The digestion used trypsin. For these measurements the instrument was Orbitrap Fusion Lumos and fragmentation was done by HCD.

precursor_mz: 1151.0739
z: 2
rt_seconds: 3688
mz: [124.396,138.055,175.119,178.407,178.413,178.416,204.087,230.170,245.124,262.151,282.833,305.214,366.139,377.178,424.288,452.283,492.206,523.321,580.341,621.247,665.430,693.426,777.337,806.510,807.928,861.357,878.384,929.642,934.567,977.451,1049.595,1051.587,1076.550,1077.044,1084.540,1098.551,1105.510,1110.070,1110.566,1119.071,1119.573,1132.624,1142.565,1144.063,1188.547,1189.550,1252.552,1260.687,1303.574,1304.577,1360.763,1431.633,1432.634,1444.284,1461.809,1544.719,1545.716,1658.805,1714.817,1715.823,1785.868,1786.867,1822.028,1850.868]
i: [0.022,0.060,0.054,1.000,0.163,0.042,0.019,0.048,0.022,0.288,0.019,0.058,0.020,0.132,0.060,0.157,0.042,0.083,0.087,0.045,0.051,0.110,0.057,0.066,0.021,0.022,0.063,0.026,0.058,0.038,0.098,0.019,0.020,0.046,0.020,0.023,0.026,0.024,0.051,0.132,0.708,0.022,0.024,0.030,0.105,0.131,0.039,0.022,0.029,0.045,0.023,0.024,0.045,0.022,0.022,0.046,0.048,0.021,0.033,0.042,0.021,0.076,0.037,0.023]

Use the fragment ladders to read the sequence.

The neutral mass is 2300.133 Da for the 2+ precursor at m/z 1151.0739.

y series (read from the C-terminus; start 19.018, water plus a proton):
y1 175.119: +156.101 = R
y2 262.151: +87.032 = S
y3 377.178: +115.027 = D
y4 492.206: +115.028 = D
y5 621.247: +129.041 = E
y? 777.337: +156.090 = possibly R, or G + V
y? 878.384: +101.047 = T
y? 977.451: +99.067 = V
y? 1105.510: +128.059 = Q
y? 1252.552: +147.042 = M(+15.99)
From the end of the y ladder to the whole peptide (MH+): 1048.59 = a gap, not read here

Reading from the N-terminal end, the b series starts at a proton (1.007):
b1 452.283: +451.276 = F with the terminal +304.21
b2 523.321: +71.038 = A
b3 580.341: +57.020 = G
b4 693.426: +113.085 = L/I
b5 806.510: +113.084 = L/I
b6 934.567: +128.057 = Q
b7 1049.595: +115.028 = D

Reading, N- to C-terminus: (+304.21)-FAGLLQDM(+15.99)QVT(156.090 Da)EDDSR (unresolved stretches are given as masses). I and L are not distinguished.

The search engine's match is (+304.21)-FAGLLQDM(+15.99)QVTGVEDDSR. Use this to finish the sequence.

156.090 Da is GV, whose residues add up to 156.090.
The whole peptide comes to 2300.128 Da, against 2300.133 measured.

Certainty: very high
Assignments: y1 at 175.119, y2 at 262.151, y3 at 377.178, y4 at 492.206, y5 at 621.247, y7 at 777.337, y8 at 878.384, y9 at 977.451, y10 at 1105.510, y11 at 1252.552, b1 at 452.283, b2 at 523.321, b3 at 580.341, b4 at 693.426, b5 at 806.510, b6 at 934.567, b7 at 1049.595, y2-17 at 245.124, y8-17 at 861.357, y11-64 at 1188.547, y12-64 at 1303.574, y13-64 at 1431.633, y14-64 at 1544.719, y16-64 at 1714.817, y17-64 at 1785.868, b9-64 at 1260.687, a1 at 424.288, a4 at 665.430, p-64^2 at 1119.071, p-17^2 at 1142.565, whole tag at 305.214, y11-64+i at 1189.550, y12-64+i at 1304.577, y14-64+i at 1545.716, y16-64+i at 1715.823